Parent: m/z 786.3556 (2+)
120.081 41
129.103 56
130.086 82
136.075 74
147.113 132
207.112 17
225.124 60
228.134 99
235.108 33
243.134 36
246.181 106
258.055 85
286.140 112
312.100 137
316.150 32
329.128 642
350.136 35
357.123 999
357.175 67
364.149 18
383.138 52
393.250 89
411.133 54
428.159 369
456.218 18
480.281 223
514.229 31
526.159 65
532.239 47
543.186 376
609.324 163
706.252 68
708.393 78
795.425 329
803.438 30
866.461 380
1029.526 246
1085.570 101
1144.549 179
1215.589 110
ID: C(cam)N(-nh3)VADYASVESFVK
Probability correct: 75%
Precursor neutral mass: 1570.697 Da
Marked peaks: 147.113 y1; 246.181 y2; 393.250 y3; 480.281 y4; 609.324 y5; 708.393 y6; 795.425 y7; 866.461 y8; 1029.526 y9; 1144.549 y10; 1215.589 y11; 258.055 b2; 357.123 b3; 428.159 b4; 543.186 b5; 706.252 b6; 129.103 y1-H2O; 130.086 y1-NH3; 411.133 b4-NH3; 526.159 b5-NH3; 329.128 a3; 207.112 int YA-CO; 235.108 int YA; 286.140 int VAD; 316.150 int SVE; 350.136 int ADY; 364.149 int ESF; 120.081 imm F; 136.075 imm Y

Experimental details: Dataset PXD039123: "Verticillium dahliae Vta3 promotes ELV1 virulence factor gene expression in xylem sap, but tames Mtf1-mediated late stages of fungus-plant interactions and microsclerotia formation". Species of origin: Verticillium dahliae JR2. Recorded for this sample: strain: JR2; material: mycelium; medium: potato dextrose medium; time: 5 days growth; extract: GFP-Trap pull-down eluate. The proteins had been digested by trypsin. Tandem mass spectra were obtained on Q Exactive HF. Peaks come from MaxQuant's processed lists, in which most multiply charged fragments are given as 1+.